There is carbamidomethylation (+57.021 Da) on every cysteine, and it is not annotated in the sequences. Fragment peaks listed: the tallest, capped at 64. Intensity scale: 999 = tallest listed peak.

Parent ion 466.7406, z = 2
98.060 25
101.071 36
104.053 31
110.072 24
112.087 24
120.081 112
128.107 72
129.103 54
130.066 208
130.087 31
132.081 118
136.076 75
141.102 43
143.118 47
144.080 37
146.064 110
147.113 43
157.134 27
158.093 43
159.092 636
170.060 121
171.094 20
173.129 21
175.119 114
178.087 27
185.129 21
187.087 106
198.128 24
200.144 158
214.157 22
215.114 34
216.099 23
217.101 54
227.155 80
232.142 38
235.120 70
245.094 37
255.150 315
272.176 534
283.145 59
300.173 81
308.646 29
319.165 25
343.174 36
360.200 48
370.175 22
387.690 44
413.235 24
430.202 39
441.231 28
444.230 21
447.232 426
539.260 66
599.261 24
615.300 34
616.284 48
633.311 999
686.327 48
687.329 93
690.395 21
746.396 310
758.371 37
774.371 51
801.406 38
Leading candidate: WLWSQGR
How sure: 99%
PTMs: none
Theoretical neutral mass: 931.4664 Da
Explained intensity: 57%
Bond coverage: 6 of 6
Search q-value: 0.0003
Observed mass: 931.467 Da
Order not fixed by the main ion series: none
What each peak is:
imm(Q) 101.071
imm(R-17) 112.087
y1-17 158.093
imm(W) 159.092
y1 175.119
y2-17 215.114
internal SQ 216.099
y2 232.142
a2 272.176
b2 300.173
y5-17^2 308.646
y3-17 343.174
y3 360.200
y4-17 430.202
y4 447.232
y5-18 615.300
y5-17 616.284
y5 633.311
y6 746.396
b6 758.371

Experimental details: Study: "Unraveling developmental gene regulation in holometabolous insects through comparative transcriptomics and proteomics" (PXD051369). Sample source (organism): Bombyx mori. Conditions of this sample: material: whole animal; time: pupa, day 3 post-pupation; stage: pupa. Digest: trypsin. Fragmentation was carried out by HCD, with Orbitrap Exploris 480 as the instrument.